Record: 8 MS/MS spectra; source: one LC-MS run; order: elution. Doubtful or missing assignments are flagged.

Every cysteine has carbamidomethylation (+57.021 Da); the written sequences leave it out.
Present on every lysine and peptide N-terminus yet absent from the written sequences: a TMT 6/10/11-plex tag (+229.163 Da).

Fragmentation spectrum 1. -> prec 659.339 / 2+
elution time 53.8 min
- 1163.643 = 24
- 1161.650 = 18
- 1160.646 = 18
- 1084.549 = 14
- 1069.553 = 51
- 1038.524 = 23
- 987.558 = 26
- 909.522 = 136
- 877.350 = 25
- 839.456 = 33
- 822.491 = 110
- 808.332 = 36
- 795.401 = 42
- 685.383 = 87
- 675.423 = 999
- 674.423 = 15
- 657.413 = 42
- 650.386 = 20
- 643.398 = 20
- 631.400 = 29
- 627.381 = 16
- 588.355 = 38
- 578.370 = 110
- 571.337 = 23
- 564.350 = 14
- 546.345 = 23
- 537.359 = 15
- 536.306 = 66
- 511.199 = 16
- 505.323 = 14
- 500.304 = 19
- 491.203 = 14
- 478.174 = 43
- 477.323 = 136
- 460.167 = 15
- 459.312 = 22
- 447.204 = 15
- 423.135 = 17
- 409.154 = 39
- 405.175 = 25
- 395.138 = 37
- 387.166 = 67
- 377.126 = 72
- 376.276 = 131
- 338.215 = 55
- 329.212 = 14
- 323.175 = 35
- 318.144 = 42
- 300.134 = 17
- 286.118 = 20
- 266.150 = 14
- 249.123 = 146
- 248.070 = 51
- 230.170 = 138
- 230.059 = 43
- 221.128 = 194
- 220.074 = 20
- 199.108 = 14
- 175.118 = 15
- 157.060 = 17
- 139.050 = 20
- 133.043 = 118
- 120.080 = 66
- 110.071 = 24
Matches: none found

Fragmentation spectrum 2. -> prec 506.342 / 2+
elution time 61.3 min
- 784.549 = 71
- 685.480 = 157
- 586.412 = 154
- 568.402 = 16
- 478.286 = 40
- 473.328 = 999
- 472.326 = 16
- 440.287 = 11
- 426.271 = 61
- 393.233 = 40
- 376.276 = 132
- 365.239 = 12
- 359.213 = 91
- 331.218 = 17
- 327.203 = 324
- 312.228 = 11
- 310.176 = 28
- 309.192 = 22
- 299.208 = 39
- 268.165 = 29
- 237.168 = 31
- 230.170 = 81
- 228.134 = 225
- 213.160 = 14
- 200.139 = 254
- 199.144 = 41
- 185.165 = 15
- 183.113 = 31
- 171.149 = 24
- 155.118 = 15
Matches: not identified

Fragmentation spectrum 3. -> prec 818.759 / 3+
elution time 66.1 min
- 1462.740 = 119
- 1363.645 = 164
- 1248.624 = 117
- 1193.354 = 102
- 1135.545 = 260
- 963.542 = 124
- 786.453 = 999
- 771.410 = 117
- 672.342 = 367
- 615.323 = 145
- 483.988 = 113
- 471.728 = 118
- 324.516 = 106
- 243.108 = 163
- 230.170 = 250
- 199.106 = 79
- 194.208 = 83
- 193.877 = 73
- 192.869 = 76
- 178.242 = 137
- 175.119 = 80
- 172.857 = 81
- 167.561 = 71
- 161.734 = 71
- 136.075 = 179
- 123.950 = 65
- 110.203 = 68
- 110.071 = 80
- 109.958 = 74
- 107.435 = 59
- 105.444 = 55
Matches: not identified

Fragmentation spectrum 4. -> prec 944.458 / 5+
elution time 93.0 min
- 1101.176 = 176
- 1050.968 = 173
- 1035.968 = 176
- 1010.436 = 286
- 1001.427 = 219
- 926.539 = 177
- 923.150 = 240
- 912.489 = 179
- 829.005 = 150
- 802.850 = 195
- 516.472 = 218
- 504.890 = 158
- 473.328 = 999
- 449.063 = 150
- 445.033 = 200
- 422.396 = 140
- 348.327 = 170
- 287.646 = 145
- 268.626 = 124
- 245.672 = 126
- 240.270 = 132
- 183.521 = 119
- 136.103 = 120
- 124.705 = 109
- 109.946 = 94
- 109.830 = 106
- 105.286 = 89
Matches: no reliable match

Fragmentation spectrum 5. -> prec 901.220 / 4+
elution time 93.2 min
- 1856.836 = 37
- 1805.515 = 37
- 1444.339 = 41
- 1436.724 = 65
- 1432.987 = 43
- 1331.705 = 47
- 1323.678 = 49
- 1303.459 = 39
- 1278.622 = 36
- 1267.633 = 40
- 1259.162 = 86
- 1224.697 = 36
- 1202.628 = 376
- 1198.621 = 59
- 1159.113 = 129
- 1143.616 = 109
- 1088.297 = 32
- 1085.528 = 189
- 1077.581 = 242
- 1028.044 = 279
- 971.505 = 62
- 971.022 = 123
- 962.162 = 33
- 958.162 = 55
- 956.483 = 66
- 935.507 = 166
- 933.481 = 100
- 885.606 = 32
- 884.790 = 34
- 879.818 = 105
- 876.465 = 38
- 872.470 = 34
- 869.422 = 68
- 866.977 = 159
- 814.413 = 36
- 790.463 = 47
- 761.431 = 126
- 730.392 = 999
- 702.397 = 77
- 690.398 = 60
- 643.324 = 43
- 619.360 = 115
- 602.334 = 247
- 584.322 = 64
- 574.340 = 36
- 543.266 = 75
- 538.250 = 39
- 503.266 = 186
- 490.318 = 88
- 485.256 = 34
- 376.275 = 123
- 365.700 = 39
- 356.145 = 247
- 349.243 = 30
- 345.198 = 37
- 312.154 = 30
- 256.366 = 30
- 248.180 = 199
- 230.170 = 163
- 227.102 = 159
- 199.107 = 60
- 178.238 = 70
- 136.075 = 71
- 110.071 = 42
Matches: unknown

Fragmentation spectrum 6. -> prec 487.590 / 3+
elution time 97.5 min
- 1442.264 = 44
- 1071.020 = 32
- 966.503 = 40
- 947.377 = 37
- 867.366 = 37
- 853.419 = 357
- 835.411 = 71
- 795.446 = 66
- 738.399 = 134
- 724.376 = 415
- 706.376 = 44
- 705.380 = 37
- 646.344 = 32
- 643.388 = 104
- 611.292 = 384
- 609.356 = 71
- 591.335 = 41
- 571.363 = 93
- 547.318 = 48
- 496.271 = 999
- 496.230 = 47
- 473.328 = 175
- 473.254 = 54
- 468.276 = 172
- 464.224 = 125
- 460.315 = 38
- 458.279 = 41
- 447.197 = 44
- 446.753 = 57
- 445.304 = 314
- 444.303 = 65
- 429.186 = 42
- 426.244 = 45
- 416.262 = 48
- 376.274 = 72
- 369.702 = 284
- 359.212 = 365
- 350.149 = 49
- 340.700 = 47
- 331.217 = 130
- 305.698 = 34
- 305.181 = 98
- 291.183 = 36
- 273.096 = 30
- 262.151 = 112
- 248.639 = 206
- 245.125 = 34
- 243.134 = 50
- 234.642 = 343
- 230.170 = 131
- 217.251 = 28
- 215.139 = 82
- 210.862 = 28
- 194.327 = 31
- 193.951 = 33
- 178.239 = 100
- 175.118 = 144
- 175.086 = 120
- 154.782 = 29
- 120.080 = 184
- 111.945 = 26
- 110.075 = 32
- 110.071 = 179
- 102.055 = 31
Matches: unknown

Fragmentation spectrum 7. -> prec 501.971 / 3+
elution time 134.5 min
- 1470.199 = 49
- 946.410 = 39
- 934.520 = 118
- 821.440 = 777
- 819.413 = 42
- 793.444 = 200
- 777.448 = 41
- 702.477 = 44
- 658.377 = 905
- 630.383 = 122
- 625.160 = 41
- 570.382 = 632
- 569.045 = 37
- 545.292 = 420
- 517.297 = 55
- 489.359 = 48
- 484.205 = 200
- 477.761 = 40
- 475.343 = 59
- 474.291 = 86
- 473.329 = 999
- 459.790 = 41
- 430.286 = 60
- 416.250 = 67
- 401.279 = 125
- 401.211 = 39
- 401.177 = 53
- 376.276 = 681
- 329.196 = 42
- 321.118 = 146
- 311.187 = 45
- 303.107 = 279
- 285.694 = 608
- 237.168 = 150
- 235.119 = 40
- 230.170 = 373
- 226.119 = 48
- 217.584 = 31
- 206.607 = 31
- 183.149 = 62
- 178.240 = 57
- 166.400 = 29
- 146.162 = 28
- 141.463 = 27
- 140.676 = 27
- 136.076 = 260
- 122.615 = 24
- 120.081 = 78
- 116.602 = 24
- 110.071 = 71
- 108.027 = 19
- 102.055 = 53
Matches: {"WELYIPPK": "probable"}
Peak assignments: 473.329 -> y2, 658.377 -> b3, 821.440 -> b4, 376.276 -> y1, 570.382 -> y3, 285.694 -> y3 2+, 545.292 -> b2, 230.170 -> whole tag, 136.076 -> imm. Y, 793.444 -> a4, 237.168 -> y2 2+, 630.383 -> a3, 934.520 -> b5, 416.250 -> b1, 517.297 -> a2, 102.055 -> imm. E

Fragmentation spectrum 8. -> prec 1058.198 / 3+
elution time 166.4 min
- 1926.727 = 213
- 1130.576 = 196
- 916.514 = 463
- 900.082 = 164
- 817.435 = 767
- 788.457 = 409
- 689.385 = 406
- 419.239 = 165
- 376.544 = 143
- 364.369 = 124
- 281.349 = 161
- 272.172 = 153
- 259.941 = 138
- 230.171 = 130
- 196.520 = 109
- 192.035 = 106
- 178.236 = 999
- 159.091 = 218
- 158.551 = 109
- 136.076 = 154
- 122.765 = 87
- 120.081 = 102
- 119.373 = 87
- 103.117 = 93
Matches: {"MQSLVQWGLDSYEYLQNAPPGFFPR": "probable"}
Peak assignments: 817.435 -> y7, 916.514 -> b6, 788.457 -> b5, 689.385 -> b4, 159.091 -> imm. W, 1130.576 -> y10, 419.239 -> y3, 136.076 -> imm. Y, 272.172 -> y2, 230.171 -> whole tag, 120.081 -> imm. F

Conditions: The sample analysed here came from Felis catus. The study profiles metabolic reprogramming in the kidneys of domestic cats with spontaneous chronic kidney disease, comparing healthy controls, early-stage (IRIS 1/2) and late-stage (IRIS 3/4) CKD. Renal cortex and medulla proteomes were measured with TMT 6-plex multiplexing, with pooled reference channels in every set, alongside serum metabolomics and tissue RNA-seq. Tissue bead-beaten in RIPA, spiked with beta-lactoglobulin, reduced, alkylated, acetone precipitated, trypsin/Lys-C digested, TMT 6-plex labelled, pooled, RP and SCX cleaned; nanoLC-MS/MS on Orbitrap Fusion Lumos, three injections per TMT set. Experimental condition: material: kidney medulla. The digest was prepared with trypsin. The spectra were recorded on Orbitrap Fusion Lumos.